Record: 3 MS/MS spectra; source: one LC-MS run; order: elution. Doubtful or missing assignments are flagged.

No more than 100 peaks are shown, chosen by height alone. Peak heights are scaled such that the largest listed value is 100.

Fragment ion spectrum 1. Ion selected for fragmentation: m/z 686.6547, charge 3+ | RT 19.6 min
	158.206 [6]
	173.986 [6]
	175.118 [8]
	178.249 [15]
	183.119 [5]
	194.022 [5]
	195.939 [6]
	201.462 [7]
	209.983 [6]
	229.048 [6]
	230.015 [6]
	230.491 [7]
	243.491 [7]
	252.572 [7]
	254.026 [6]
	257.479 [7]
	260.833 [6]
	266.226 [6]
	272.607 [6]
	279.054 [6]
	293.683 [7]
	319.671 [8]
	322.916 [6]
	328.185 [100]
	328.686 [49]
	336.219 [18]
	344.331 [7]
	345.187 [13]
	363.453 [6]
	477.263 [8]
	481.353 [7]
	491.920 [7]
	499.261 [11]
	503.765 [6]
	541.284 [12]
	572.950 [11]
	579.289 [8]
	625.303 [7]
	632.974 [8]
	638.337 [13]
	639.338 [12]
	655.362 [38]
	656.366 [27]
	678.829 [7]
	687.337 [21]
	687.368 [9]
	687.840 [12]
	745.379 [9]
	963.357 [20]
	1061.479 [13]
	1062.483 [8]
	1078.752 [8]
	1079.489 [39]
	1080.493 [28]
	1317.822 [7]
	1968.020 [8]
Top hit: none found

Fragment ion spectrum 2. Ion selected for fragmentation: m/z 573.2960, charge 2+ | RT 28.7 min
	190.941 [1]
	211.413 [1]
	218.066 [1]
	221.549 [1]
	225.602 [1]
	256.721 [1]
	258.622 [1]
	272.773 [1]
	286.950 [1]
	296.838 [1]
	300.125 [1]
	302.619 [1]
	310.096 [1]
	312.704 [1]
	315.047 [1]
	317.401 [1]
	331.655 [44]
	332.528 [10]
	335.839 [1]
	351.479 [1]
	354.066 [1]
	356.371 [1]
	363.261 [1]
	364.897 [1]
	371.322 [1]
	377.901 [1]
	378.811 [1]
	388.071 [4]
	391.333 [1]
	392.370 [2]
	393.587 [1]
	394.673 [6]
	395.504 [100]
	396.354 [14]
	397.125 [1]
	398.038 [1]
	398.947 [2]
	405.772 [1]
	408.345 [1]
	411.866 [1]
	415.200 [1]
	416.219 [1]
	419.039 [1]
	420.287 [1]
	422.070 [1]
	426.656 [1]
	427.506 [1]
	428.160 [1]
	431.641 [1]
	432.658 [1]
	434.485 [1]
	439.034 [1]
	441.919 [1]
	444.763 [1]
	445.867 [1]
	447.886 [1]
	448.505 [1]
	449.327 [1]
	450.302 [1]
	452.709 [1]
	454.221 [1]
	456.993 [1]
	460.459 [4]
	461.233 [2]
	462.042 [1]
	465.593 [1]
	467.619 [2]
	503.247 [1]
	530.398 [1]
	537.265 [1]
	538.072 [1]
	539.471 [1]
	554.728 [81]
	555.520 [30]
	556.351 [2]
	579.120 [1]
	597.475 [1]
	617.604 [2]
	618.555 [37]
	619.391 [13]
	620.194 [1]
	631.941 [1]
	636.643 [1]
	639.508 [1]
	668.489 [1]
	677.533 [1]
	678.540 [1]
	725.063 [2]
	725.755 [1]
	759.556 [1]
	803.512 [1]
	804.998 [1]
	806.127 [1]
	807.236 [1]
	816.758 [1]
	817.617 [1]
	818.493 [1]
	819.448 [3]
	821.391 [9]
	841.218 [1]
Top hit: unassigned

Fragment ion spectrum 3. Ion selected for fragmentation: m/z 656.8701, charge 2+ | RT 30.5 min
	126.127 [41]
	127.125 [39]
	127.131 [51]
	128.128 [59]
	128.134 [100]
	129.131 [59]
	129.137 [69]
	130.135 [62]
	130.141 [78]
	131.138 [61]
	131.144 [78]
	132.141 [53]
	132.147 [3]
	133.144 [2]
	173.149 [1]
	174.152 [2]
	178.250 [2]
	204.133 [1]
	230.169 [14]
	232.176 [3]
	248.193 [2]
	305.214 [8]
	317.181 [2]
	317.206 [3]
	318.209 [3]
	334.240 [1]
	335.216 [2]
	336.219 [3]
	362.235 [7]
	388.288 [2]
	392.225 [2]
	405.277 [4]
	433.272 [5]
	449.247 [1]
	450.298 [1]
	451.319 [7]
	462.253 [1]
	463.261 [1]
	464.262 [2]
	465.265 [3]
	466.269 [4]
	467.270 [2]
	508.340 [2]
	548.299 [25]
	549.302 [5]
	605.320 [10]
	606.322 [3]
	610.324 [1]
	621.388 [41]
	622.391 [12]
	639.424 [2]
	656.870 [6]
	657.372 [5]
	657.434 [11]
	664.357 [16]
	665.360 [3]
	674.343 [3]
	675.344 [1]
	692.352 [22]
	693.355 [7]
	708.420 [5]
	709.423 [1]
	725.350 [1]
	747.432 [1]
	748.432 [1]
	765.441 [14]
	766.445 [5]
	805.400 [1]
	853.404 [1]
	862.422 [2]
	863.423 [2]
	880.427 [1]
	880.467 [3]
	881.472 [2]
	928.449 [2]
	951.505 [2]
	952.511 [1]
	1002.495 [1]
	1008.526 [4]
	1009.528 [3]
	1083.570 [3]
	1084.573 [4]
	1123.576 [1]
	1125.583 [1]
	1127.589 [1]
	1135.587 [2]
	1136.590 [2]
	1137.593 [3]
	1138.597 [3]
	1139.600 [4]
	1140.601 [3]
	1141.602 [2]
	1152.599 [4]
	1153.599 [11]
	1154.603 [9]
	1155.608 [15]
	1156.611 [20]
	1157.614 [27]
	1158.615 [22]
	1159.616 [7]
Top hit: no confident match

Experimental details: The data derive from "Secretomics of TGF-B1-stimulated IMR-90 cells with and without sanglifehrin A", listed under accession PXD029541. Derived from Homo sapiens. The sample: strain: IMR-90; material: lung fibroblast culture supernatant (secretome); method: TMT multiplexed, Orbitrap Fusion Lumos; extract: tryptic peptides. The protease here was trypsin.